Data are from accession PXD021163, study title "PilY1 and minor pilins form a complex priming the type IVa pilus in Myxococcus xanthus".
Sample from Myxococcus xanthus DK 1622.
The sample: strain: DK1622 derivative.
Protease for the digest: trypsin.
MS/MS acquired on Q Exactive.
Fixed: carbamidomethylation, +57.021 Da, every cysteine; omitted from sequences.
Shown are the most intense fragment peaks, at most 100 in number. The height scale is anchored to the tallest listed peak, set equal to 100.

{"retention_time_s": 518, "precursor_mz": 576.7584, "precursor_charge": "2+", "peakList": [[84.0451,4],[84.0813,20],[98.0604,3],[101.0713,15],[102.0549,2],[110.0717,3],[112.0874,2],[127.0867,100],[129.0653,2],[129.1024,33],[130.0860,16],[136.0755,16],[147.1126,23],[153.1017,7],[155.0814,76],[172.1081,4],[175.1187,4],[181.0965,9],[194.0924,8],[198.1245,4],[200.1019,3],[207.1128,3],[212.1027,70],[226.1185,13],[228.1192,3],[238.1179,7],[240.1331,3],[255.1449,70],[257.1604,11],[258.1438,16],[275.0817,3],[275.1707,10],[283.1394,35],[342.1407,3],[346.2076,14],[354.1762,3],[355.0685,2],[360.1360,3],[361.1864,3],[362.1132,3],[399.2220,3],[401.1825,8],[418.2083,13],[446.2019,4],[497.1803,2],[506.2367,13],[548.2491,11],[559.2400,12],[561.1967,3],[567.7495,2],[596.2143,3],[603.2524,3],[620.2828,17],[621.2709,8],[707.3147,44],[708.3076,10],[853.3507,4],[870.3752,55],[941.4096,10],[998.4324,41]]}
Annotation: 147.1126 -> y(1), 275.1707 -> y(2), 346.2076 -> y(3), 506.2367 -> y(4), 620.2828 -> y(5), 707.3147 -> y(6), 870.3752 -> y(7), 941.4096 -> y(8), 998.4324 -> y(9), 548.2491 -> y(10)++, 155.0814 -> b(2), 212.1027 -> b(3), 283.1394 -> b(4), 446.2019 -> b(5), 129.1024 -> y(1)-H2O, 130.0860 -> y(1)-NH3, 257.1604 -> y(2)-H2O, 258.1438 -> y(2)-NH3, 603.2524 -> y(5)-NH3, 853.3507 -> y(7)-NH3, 194.0924 -> b(3)-H2O, 127.0867 -> a(2), 255.1449 -> a(4), 418.2083 -> a(5), 567.7495 -> precursor-H2O++, 129.0653 -> int(GA), 172.1081 -> int(AQ-CO), 200.1019 -> int(AQ), 226.1185 -> int(PGA), 275.0817 -> int(NC), 362.1132 -> int(SNC), 84.0451 -> imm Q-NH3, 84.0813 -> imm K-NH3, 101.0713 -> imm Q, 136.0755 -> imm Y
Possible peptides: {"GPGAYSNCAQK": "very high, 99%"}
PTMs: only the fixed ones; Chemical formula: C47H73N15O17S; Error: -0.6 ppm; Explained intensity: 87%; From protein: Porin (MXAN_3553, Q1D6H7); Species: Myxococcus xanthus; Observed mass: 1151.502 Da; Order taken from the database: none